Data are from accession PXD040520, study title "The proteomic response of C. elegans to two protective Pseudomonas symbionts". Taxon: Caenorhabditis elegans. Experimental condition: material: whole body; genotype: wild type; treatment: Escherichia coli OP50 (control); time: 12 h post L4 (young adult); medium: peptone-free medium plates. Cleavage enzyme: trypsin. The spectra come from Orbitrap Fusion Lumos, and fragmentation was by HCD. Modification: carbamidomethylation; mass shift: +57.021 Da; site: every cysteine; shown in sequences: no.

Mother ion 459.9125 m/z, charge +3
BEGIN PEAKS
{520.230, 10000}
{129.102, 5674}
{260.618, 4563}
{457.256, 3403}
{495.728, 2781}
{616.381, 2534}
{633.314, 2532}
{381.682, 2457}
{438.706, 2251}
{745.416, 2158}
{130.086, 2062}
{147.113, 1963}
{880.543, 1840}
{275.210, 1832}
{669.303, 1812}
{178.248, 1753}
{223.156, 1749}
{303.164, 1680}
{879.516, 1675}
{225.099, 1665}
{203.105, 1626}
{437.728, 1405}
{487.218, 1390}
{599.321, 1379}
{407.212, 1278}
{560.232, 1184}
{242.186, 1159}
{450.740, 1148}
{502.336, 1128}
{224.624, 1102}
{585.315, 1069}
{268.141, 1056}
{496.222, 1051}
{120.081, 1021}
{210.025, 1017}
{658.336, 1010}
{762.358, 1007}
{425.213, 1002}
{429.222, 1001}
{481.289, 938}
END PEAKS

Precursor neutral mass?
Subtract 1.00728 from the m/z and multiply the result by 3: 1376.716 Da.

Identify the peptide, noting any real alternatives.
* (-17.03)-QRHDLENNLKK: 99%

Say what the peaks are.
520.230 = b4+, 129.102 = y1-H2O+, 260.618 = b4++, 495.728 = b8++, 616.381 = y5+, 633.314 = b5+, 381.682 = b6++, 438.706 = b7++, 745.416 = y6+, 130.086 = y1-NH3+, 147.113 = y1+, 275.210 = y2+, 203.105 = b3++, 487.218 = b8-NH3++, 242.186 = LK internal, 502.336 = y4+, 268.141 = b2+, 762.358 = b6+